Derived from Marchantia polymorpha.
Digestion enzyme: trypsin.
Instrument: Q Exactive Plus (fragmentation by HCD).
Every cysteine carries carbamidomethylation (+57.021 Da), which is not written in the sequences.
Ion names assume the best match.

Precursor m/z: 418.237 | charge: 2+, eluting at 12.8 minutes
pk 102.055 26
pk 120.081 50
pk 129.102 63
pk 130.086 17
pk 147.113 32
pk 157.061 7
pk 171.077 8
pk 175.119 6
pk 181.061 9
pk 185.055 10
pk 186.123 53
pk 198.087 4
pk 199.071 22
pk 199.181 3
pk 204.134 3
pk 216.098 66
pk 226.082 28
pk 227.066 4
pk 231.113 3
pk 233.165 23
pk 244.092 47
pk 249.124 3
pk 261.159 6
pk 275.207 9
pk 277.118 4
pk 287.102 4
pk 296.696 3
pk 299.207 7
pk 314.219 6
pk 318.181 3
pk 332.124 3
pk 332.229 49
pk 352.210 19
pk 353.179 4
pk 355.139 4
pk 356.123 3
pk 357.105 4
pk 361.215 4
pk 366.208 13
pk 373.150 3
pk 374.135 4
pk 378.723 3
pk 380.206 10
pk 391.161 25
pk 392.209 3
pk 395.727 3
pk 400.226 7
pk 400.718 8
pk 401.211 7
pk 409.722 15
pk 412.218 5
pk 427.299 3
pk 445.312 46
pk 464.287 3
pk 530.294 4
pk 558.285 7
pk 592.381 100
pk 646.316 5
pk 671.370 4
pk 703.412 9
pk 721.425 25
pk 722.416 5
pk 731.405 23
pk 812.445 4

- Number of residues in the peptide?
  Peptide length = 7 residues.

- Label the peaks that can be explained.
  147.113 is y1; 275.207 is y2; 332.229 is y3; 445.312 is y4; 592.381 is y5; 296.696 is y5 2+; 721.425 is y6; 361.215 is y6 2+; 244.092 is b2; 391.161 is b3; 129.102 is y1-H2O; 130.086 is y1-NH3; 314.219 is y3-H2O; 427.299 is y4-H2O; 703.412 is y6-H2O; 352.210 is y6-H2O 2+; 226.082 is b2-H2O; 227.066 is b2-NH3; 373.150 is b3-H2O; 374.135 is b3-NH3; 216.098 is a2; 409.722 is parent-NH3 2+; 186.123 is int. GK; 233.165 is int. FI-CO; 249.124 is int. EF-CO; 261.159 is int. FI; 277.118 is int. EF; 299.207 is int. IGK; 318.181 is int. FIG; 102.055 is imm E; 120.081 is imm F

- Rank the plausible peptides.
  - NEFIGKK | almost certain

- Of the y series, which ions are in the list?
  y1, y2, y3, y4, y5 and y6.

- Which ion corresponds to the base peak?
  The peak at m/z 592.381 belongs to y5, i.e. the last 5 residues (FIGKK), charge 1+.

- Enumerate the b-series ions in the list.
  b2 and b3.

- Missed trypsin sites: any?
  The chain stayed uncut after K6, which makes 1.